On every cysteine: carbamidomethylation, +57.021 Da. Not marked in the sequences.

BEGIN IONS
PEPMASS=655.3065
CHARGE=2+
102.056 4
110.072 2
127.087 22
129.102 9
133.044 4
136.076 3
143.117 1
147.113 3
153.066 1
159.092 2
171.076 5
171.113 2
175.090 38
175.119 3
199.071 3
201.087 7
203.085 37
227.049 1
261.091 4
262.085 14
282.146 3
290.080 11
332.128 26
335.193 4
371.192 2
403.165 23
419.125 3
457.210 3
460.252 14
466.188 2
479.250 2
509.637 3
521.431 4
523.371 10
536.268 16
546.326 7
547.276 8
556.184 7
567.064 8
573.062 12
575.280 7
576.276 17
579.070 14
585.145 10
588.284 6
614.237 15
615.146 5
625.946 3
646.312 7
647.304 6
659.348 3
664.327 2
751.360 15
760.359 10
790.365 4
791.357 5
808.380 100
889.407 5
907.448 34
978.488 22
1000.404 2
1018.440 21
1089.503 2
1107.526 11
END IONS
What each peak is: E immonium (102.056), y1-18 (129.102), internal-AV-28 (143.117), y1 (147.113), internal-AV (171.113), a2 (175.090), internal-EA (201.087), b2 (203.085), internal-ME (261.091), b3 (332.128), y3 (335.193), b4 (403.165), y5 (479.250), y6 (536.268), y7-17 (647.304), y7 (664.327), y8 (751.360), y9-18 (790.365), y9-17 (791.357), y9 (808.380), y10 (907.448), y11 (978.488), y12 (1107.526)
Best match: AMEAVGSQGGSTSK (confident, 99%)
Modifications: none
Molecular formula: C51H88N16O22S
Monoisotopic mass: 1308.5980 Da
Bonds covered: 10 of 13
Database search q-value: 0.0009
Taxon: Trypanosoma brucei

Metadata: The sample was prepared from Trypanosoma brucei. The study asks which proteins lie close to the flagellar tip protein CARP3, which is needed for social motility and tsetse fly salivary gland colonization in Trypanosoma brucei. Conditions of this sample: material: cells; time: bloodstream form. The digesting enzyme was trypsin. Instrument used: Q Exactive. Fragments with a clear isotope pattern were recalculated as singly charged ions.